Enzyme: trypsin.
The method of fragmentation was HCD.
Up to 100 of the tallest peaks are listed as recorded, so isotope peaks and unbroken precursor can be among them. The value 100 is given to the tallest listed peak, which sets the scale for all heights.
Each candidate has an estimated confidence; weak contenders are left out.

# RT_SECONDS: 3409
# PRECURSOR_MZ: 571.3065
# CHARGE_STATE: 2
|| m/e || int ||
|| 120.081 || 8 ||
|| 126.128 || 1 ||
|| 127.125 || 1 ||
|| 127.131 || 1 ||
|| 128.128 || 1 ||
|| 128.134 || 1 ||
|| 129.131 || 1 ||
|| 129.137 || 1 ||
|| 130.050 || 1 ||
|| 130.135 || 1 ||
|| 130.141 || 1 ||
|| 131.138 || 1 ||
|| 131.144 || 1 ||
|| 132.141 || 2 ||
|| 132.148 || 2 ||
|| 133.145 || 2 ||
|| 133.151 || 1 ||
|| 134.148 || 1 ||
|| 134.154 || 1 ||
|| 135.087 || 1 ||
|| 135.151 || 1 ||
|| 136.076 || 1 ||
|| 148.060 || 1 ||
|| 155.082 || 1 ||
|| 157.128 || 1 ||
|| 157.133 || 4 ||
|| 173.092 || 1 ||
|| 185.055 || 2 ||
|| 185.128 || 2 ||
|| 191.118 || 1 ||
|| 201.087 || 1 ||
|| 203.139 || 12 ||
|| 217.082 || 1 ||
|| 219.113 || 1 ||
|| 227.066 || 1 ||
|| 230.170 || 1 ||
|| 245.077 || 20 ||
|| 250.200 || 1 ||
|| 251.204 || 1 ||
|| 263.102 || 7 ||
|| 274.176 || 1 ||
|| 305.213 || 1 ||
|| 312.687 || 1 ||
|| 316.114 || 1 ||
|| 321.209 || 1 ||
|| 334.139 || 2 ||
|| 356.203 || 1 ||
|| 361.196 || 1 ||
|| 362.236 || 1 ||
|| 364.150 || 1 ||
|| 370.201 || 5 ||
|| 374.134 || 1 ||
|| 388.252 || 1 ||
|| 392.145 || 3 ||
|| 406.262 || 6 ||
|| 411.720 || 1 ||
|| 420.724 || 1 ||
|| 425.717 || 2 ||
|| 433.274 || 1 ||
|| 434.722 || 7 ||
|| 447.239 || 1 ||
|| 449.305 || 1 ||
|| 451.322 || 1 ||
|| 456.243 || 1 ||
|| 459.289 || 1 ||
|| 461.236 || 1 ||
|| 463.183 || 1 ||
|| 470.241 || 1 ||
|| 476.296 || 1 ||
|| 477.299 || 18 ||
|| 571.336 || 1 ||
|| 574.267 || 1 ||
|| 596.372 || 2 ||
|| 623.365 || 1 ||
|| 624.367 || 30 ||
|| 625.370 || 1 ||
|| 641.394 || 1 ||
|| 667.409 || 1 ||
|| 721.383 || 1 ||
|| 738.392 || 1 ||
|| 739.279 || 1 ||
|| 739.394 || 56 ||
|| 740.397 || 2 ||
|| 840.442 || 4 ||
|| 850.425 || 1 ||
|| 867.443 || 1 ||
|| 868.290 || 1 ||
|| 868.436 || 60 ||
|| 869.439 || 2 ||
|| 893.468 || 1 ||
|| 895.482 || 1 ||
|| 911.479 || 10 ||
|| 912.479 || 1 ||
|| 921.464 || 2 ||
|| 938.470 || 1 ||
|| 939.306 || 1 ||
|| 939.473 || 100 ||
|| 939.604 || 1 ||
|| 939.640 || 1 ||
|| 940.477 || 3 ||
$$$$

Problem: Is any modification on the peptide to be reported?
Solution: Yes, it carries a TMTpro tag on the N-terminus.

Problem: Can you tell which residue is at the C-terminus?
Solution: A, that is, alanine.

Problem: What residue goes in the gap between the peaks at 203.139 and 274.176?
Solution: That is a gap of 71.037, so it matches alanine (A) (residue mass 71.037).

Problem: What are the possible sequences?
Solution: [TMTpro]-TAFDEAIA (firm, 99%)

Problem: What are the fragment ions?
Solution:
mz,ion
120.081,imm. F
126.128,reporter ion
127.125,reporter ion
127.131,reporter ion
128.128,reporter ion
128.134,reporter ion
129.131,reporter ion
129.137,reporter ion
130.135,reporter ion
130.141,reporter ion
131.138,reporter ion
131.144,reporter ion
132.141,reporter ion
132.148,reporter ion
133.145,reporter ion
133.151,reporter ion
134.148,reporter ion
134.154,reporter ion
135.151,reporter ion
173.092,internal EA-CO
185.128,y2-H2O
191.118,internal AF-CO
201.087,internal EA
203.139,y2
217.082,internal DE-CO
219.113,internal AF
227.066,internal DE-H2O
245.077,internal DE
263.102,internal FD
274.176,y3
305.213,intact tag
316.114,internal DEA
334.139,internal AFD
374.134,internal FDE-H2O
392.145,internal FDE
406.262,b1
449.305,a2
459.289,b2-H2O
463.183,internal AFDE
477.299,b2
596.372,a3
624.367,b3
625.370,b3+i
721.383,b4-H2O
739.394,b4
740.397,b4+i
840.442,a5
850.425,b5-H2O
868.436,b5
869.439,b5+i
911.479,a6
912.479,a6+i
921.464,b6-H2O
939.473,b6
940.477,b6+i

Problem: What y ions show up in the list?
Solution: y2 and y3.

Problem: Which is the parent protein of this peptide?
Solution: 14-3-3 protein beta/alpha (Ywhab, Q9CQV8), residues 196 to 203; number of other genes with the same peptide: 2.

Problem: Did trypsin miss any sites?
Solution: Missed cleavages: none.